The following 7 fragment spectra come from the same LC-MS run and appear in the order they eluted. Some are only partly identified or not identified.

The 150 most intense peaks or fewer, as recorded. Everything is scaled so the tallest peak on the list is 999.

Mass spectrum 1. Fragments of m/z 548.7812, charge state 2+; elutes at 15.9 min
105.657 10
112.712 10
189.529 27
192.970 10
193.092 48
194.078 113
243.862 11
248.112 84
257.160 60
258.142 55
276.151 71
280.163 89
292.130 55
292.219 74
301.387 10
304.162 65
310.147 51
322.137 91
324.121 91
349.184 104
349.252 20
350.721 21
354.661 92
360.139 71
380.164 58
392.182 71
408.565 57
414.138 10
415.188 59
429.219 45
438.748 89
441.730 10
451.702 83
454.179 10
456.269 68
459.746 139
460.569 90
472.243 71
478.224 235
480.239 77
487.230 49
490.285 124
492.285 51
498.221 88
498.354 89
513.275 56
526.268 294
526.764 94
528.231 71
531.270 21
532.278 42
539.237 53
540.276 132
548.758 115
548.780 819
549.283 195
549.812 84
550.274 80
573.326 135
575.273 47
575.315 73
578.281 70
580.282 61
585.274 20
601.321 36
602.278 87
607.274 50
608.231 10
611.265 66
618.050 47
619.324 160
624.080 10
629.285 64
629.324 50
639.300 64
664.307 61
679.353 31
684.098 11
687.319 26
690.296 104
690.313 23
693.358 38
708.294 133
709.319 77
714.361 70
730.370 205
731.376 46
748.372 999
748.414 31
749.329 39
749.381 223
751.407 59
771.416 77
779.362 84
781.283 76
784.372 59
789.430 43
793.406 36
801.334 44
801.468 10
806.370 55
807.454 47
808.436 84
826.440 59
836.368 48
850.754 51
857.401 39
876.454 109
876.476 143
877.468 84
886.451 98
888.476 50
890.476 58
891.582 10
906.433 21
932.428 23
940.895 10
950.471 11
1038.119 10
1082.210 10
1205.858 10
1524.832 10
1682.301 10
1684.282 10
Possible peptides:
1. (cam)-YKEETIEK (90%)
Elemental formula: C48H77N11O18
Labelled peaks: 193.092 (a(1)); 258.142 (y(2)-H2O); 276.151 (y(2)); 349.184 (b(2)); 354.661 (b(5) 2+); 360.139 (int EET); 478.224 (b(3)); 490.285 (y(4)); 540.276 (prec-NH3 2+); 548.780 (prec 2+); 549.283 (prec 2+ M+1); 601.321 (y(5)-H2O); 607.274 (b(4)); 619.324 (y(5)); 690.313 (b(5)-H2O); 730.370 (y(6)-H2O); 731.376 (y(6)-H2O M+1); 748.372 (y(6)); 749.381 (y(6) M+1); 876.476 (y(7)); 932.428 (b(7)-H2O)

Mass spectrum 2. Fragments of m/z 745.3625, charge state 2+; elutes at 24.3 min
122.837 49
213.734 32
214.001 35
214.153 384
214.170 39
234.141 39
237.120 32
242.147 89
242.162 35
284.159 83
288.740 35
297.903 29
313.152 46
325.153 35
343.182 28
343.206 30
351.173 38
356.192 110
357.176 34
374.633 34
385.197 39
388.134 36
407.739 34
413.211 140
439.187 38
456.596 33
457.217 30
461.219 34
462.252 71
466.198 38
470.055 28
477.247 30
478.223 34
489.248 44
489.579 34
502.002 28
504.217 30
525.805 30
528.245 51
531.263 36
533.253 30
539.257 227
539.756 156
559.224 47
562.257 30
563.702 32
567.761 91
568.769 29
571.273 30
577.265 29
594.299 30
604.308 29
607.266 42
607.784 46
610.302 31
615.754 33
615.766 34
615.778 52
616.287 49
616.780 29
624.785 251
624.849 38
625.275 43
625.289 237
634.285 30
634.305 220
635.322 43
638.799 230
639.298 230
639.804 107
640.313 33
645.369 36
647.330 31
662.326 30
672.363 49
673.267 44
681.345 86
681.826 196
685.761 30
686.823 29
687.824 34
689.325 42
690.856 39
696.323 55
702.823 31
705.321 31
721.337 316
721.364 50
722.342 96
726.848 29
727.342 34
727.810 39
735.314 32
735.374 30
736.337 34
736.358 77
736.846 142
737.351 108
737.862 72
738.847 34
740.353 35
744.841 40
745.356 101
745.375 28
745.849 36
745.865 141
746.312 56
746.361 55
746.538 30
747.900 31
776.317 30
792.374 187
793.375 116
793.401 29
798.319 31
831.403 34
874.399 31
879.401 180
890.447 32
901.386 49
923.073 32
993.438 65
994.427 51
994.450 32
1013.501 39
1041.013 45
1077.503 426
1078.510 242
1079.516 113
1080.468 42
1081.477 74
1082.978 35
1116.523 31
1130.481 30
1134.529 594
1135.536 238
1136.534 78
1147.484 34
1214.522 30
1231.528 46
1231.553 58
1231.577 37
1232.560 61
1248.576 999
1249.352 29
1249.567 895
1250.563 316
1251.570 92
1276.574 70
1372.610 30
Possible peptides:
1. (cam)-AINGPTSASGDDISK (65%)
2. something unlisted (35%)
Labelled peaks: 214.153 (a(2)); 234.141 (y(2)); 242.147 (b(2)); 356.192 (b(3)); 357.176 (int PTSA); 413.211 (b(4)); 462.252 (y(4)); 539.257 (y(11) 2+); 539.756 (y(11) 2+ M+1); 567.761 (y(12) 2+); 615.778 (y(13)-H2O 2+); 624.785 (y(13) 2+); 625.289 (y(13) 2+ M+1); 634.305 (y(6)); 721.337 (y(7)); 722.342 (y(7) M+1); 736.358 (prec-H2O 2+); 736.846 (prec-NH3 2+); 737.351 (prec-NH3 2+ M+1); 745.356 (prec 2+); 745.865 (prec 2+ M+1); 746.361 (prec 2+ M+2); 792.374 (y(8)); 793.375 (y(8) M+1); 879.401 (y(9)); 1077.503 (y(11)); 1078.510 (y(11) M+1); 1079.516 (y(11) M+2); 1116.523 (y(12)-H2O); 1134.529 (y(12)); 1135.536 (y(12) M+1); 1136.534 (y(12) M+2); 1231.553 (y(13)-NH3); 1232.560 (y(13)-NH3 M+1); 1248.576 (y(13))

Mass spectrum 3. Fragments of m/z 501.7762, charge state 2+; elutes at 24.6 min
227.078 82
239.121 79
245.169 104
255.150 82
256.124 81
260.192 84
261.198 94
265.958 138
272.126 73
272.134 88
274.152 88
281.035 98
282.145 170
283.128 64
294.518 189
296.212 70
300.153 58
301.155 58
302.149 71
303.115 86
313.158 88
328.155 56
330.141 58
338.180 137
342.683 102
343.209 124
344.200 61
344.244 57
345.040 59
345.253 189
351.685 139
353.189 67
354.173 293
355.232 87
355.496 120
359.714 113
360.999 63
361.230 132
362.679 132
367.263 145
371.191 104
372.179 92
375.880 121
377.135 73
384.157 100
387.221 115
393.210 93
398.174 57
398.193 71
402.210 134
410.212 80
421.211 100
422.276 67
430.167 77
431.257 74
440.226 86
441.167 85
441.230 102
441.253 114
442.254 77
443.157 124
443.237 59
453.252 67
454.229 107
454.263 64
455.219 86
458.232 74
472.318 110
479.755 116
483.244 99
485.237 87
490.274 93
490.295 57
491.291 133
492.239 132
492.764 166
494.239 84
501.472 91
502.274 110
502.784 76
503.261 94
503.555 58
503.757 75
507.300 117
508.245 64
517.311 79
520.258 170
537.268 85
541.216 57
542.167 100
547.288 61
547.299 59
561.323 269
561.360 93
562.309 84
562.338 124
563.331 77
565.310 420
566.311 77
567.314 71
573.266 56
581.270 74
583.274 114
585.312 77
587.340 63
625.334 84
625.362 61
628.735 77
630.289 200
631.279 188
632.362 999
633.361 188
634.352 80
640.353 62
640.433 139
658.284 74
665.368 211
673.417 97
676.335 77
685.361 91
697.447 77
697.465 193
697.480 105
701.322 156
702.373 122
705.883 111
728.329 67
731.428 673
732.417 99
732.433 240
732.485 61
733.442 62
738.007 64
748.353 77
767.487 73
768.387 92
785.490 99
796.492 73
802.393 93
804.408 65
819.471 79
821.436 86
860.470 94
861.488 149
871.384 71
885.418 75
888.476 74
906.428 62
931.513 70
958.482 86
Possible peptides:
1. AAEVAATEIK (75%)
2. something unlisted (25%)
Labelled peaks: 272.126 (b(3)); 371.191 (b(4)); 561.323 (y(5)); 632.362 (y(6)); 633.361 (y(6) M+1); 731.428 (y(7)); 732.433 (y(7) M+1); 733.442 (y(7) M+2); 860.470 (y(8)); 931.513 (y(9))

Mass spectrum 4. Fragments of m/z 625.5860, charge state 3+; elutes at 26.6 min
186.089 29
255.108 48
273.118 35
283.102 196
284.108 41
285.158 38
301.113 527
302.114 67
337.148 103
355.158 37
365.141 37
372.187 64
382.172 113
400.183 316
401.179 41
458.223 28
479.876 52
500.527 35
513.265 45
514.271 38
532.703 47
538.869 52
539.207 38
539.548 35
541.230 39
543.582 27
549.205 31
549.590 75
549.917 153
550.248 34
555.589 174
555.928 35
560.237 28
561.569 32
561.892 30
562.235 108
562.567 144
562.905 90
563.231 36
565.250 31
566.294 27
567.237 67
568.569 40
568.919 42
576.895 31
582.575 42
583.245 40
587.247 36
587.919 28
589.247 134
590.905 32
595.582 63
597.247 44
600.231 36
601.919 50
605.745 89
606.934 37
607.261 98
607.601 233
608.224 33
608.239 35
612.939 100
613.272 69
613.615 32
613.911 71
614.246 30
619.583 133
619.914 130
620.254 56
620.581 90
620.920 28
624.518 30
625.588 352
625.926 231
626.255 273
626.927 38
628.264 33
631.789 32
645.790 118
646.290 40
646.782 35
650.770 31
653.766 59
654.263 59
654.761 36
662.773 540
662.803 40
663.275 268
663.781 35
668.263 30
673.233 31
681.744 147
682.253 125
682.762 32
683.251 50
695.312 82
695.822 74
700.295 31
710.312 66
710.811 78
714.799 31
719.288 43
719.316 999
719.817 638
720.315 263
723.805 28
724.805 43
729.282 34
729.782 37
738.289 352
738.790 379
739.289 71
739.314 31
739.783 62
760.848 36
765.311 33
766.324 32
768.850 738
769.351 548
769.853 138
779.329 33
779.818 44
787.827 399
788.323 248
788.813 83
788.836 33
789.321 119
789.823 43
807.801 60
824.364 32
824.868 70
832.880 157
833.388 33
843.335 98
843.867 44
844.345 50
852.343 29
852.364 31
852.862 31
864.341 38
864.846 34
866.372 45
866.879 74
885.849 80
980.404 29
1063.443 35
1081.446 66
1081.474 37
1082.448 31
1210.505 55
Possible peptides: no peptide assigned

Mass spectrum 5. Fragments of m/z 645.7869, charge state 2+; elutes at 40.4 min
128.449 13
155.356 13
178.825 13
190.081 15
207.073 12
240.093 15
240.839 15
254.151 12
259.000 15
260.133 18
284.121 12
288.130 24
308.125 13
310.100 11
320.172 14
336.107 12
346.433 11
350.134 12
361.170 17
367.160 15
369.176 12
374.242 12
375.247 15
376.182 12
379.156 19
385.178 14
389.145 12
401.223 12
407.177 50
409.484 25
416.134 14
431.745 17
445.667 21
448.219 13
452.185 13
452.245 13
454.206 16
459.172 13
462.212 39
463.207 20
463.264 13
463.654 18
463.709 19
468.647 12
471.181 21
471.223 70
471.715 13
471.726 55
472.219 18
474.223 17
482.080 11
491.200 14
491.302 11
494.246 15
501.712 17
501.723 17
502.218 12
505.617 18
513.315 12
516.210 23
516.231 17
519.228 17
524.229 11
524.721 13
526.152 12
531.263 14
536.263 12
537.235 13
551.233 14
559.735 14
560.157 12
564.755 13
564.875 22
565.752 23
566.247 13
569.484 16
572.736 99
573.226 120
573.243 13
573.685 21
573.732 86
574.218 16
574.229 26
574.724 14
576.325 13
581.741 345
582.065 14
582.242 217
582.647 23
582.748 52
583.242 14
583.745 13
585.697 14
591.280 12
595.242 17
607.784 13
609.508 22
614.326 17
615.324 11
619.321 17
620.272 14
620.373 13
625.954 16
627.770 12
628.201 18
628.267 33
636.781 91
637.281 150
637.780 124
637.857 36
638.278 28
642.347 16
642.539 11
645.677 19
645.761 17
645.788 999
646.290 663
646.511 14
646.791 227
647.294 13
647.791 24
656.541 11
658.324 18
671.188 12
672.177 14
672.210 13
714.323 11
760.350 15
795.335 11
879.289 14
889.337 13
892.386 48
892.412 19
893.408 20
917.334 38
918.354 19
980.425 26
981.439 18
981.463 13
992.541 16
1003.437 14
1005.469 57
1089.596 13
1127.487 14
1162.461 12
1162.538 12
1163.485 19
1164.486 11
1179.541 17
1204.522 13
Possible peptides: no confident match

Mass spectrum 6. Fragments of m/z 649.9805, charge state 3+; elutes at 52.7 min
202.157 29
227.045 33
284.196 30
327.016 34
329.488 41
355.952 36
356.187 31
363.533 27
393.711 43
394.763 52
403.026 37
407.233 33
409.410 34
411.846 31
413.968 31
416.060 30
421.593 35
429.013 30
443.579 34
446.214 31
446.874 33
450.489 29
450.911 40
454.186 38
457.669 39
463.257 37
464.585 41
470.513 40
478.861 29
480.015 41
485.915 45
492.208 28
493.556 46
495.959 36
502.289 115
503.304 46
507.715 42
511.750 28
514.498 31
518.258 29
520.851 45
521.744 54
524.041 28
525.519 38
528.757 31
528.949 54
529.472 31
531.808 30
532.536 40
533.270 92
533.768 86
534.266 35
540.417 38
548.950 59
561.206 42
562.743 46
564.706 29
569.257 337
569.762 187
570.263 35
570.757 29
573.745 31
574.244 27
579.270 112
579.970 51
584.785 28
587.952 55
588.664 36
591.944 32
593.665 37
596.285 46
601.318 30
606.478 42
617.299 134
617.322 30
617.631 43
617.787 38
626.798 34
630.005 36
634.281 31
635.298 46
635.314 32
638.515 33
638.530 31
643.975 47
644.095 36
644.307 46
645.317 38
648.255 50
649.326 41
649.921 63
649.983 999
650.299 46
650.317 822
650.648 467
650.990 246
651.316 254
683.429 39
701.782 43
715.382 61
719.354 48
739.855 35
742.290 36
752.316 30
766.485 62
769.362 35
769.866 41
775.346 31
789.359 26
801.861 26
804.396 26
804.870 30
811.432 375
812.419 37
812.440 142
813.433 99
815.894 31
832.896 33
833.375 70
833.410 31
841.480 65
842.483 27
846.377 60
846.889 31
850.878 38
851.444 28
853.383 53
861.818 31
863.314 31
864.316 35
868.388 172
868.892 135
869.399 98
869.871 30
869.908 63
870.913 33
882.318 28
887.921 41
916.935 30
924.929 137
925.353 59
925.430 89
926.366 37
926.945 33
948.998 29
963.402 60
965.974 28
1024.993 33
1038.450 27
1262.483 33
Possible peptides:
1. VLAGETLSVNDPPDVLDR with a calcium ion in place of two protons (+37.947 Da); the site is not settled (40%)
2. something unlisted (60%)
Labelled peaks: 284.196 (b(3)); 502.289 (y(4)); 617.322 (y(5)); 643.975 (prec-H2O 3+); 644.307 (prec-H2O 3+ M+1); 649.983 (prec 3+); 650.317 (prec 3+ M+1); 650.648 (prec 3+ M+2); 739.855 (y(13) 2+); 811.432 (y(7)); 812.440 (y(7) M+1); 868.388 (y(16) 2+); 868.892 (y(16) 2+ M+1); 869.399 (y(16) 2+ M+2); 869.908 (y(16) 2+ M+3); 924.929 (y(17) 2+); 925.430 (y(17) 2+ M+1)

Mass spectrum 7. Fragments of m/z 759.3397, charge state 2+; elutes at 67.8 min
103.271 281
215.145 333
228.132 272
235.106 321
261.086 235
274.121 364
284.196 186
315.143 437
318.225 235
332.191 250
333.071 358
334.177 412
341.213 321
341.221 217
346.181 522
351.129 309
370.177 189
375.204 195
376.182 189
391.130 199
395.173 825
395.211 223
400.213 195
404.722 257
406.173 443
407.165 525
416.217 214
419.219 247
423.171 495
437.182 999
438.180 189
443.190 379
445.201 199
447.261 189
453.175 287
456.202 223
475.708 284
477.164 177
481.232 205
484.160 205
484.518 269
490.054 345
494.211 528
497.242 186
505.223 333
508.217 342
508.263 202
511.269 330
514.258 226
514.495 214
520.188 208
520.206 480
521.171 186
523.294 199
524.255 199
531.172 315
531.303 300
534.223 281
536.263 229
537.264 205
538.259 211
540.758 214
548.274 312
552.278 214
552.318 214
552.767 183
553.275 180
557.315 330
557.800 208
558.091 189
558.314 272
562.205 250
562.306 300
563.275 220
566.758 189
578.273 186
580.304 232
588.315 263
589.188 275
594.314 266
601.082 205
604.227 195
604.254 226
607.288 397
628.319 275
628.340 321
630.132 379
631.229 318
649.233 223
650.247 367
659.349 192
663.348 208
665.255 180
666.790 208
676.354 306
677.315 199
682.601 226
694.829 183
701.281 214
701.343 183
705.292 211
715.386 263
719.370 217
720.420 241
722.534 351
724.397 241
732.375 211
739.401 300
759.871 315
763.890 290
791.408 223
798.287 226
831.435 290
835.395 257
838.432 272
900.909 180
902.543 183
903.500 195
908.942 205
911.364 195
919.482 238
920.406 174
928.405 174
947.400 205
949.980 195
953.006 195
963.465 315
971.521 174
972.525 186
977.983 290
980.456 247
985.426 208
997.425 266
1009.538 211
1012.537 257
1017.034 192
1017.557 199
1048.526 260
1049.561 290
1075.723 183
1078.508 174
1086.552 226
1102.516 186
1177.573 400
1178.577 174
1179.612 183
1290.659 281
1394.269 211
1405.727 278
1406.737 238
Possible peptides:
1. LC(cam)YVALDFEQEM (75%)
2. something unlisted (25%)
Labelled peaks: 261.086 (y(2)-H2O); 274.121 (b(2)); 407.165 (y(3)); 437.182 (b(3)); 536.263 (b(4)); 607.288 (b(5)); 665.255 (y(5)-H2O); 798.287 (y(6)); 835.395 (b(7)); 911.364 (y(7))

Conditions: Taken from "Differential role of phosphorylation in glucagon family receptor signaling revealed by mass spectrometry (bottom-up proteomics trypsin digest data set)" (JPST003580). Species: Homo sapiens. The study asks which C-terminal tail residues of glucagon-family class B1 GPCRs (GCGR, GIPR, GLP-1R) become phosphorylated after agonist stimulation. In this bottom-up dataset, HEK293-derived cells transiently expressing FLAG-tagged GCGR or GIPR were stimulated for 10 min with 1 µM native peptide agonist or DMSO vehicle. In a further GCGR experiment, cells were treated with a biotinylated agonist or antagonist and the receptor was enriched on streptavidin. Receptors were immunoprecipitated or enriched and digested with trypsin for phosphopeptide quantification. FreeStyle 293-F lysates; anti-FLAG (or streptavidin) enrichment on AssayMap Bravo; reduction, alkylation, trypsin/Lys-C digest; nanoElute C18 80 min gradient on timsTOF Pro, DDA-PASEF and DIA-PASEF; Mascot search and Skyline quantification. Recorded for this sample: strain: FreeStyle 293-F; material: cells; treatment: biotinylated GCGR antagonist; dose: 1 µM; time: 10 min. Digestion: trypsin.